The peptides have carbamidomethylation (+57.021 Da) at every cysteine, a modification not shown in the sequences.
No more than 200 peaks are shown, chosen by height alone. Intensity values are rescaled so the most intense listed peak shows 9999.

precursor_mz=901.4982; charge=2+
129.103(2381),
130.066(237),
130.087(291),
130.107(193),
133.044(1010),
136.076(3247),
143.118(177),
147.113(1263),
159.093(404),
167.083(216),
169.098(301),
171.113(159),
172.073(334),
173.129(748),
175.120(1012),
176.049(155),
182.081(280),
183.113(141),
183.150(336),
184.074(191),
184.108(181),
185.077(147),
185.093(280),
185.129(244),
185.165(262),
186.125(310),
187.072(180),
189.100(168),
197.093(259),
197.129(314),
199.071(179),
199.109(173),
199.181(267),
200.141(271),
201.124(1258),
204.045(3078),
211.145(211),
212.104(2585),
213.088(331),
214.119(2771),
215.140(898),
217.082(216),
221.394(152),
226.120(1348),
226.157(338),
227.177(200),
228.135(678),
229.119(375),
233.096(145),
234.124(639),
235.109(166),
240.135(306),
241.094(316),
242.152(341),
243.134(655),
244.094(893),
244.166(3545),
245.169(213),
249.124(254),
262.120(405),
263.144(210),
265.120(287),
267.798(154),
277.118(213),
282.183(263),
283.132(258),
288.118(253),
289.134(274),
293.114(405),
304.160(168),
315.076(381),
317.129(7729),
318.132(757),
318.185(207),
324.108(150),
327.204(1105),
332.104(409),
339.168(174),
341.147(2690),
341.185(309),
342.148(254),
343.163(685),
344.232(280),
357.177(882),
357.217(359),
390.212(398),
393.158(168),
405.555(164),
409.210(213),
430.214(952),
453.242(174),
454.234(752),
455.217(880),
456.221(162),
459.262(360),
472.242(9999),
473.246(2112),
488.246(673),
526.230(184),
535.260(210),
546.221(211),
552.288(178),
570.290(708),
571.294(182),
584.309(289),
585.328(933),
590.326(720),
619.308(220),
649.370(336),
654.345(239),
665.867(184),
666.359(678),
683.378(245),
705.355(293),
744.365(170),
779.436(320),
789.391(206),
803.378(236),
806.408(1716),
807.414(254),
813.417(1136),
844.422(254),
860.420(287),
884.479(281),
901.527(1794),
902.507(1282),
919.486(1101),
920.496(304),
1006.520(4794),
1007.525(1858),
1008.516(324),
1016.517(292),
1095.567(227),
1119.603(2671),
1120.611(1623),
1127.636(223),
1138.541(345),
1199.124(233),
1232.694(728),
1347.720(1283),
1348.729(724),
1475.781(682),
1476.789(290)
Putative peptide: VNLQDLISLTDTVTNR [fairly confident]
Mods: none
Elemental formula: C76H132N22O28
Share of listed intensity explained: 26%
Backbone bonds with an ion: 12 of 15
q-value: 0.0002
Taxon: Nematostella vectensis
Order not shown by the fragments: V1-N2, T12-V13, T14-N15
Assignments: 175.120 is y1, 390.212 is y3, 590.326 is y5, 705.355 is y6, 806.408 is y7, 919.486 is y8, 1006.520 is y9, 1119.603 is y10, 1232.694 is y11, 1347.720 is y12, 1475.781 is y13, 214.119 is b2, 327.204 is b3, 570.290 is b5, 683.378 is b6, 197.093 is b2-NH3, 779.436 is b7-NH3, 186.125 is a2, 318.132 is internal TDT, 357.177 is internal LQD, 571.294 is b5 13C, 807.414 is y7 13C, 920.496 is y8 13C, 1007.525 is y9 13C, 1120.611 is y10 13C, 1348.729 is y12 13C, 1476.789 is y13 13C

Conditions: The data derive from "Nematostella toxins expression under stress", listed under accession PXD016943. The sample derives from Nematostella vectensis. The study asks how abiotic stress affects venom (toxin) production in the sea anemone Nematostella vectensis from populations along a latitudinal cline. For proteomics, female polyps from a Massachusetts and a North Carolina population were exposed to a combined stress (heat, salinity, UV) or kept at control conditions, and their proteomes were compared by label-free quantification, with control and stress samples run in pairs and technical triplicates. Conditions of this sample: material: whole polyps (3 females pooled); strain: North Carolina population; treatment: control (20 °C, normal conditions). Protease: trypsin. Setup: Q Exactive, HCD.